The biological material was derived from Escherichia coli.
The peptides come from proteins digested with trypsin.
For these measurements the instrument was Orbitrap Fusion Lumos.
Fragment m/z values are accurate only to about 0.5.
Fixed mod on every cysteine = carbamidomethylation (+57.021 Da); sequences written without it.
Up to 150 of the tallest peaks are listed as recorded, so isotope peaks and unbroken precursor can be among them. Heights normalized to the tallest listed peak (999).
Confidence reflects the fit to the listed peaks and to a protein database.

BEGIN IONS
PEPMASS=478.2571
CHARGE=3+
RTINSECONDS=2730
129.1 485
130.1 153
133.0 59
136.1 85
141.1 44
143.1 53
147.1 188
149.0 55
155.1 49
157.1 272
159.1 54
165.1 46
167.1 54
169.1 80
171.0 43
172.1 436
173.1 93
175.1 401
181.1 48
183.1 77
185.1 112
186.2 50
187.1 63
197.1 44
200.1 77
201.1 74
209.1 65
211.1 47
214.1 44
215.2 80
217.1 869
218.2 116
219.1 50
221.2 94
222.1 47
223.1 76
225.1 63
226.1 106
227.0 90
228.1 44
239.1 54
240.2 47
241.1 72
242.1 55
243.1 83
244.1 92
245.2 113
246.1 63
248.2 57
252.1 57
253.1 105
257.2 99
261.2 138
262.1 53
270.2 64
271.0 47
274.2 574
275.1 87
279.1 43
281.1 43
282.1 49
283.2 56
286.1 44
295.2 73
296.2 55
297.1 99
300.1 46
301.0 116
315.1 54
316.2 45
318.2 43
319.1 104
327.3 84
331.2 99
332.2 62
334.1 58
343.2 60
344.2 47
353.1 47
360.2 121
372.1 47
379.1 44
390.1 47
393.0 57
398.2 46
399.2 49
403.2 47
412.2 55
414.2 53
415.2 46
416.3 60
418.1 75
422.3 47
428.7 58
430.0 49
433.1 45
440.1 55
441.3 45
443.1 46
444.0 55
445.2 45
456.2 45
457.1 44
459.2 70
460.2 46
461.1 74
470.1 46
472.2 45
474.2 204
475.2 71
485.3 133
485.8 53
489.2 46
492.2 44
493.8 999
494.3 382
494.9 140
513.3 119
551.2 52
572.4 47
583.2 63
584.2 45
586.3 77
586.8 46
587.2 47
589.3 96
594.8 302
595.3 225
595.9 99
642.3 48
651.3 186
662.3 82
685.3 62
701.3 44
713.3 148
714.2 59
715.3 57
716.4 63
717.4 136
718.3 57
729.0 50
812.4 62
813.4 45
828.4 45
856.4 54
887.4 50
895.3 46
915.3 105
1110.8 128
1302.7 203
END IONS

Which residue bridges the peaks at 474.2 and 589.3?
The two peaks differ by 115.1; this matches aspartate (D), residue mass 115.0.

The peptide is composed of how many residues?
12 residues long.

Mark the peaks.
157.1 y1-H2O
175.1 y1
217.1 a2
245.2 b2
257.2 y2-NH3
274.2 y2
403.2 y3
474.2 y4
475.2 y4+i
493.8 y8^2
589.3 y5
594.8 y10^2
651.3 y11^2
716.4 b6
717.4 y6
718.3 y6+i

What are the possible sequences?
  MISDIRKDAEVR, probability 99%

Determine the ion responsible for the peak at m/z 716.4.
That peak, m/z 716.4, is b6: the first 6 residues (MISDIR), charge 1+.

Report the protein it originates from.
Ribosome-recycling factor (frr, P0A807), residues 1 to 12.

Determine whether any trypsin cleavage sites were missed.
No cut occurred after R6 and K7, so the count is 2.